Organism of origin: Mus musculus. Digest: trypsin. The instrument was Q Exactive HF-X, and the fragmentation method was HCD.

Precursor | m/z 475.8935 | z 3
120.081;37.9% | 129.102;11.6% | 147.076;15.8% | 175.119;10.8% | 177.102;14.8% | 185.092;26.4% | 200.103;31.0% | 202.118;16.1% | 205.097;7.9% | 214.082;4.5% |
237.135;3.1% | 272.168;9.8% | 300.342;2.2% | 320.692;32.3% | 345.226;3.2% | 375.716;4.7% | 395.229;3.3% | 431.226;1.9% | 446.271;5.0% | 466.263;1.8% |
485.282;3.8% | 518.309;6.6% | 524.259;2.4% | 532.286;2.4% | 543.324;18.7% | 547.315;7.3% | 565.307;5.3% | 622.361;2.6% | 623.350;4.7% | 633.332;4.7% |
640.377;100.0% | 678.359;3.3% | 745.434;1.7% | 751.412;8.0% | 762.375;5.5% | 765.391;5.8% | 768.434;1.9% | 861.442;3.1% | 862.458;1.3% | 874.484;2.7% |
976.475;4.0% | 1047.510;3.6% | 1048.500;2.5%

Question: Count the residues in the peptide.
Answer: The peptide has 13 residues.

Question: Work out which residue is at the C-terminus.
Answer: Residue: lysine (K).

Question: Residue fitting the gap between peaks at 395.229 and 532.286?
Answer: The gap equals 137.057 and corresponds to histidine (H), which has a residue mass of 137.059.

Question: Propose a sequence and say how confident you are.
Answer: SSGFADVETHFTK [99%]

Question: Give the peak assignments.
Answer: 395.23 = y3; 532.29 = y4; 633.33 = y5; 762.38 = y6; 861.44 = y7; 431.23 = y7++; 976.48 = y8; 1047.51 = y9; 524.26 = y9++; 129.10 = y1-H2O; 214.08 = b3-H2O; 147.08 = a2; 120.08 = imm(F)

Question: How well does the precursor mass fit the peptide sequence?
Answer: Since the calculated m/z is 475.8930, the error works out to +1.0 ppm.

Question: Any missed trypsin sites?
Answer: Missed cleavages: none.

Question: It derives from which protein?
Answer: Zinc finger protein 280B (Zfp280b, Q505F4), residues 403 to 415.

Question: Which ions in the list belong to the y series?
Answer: y3, y4, y5, y6, y7, y8 and y9.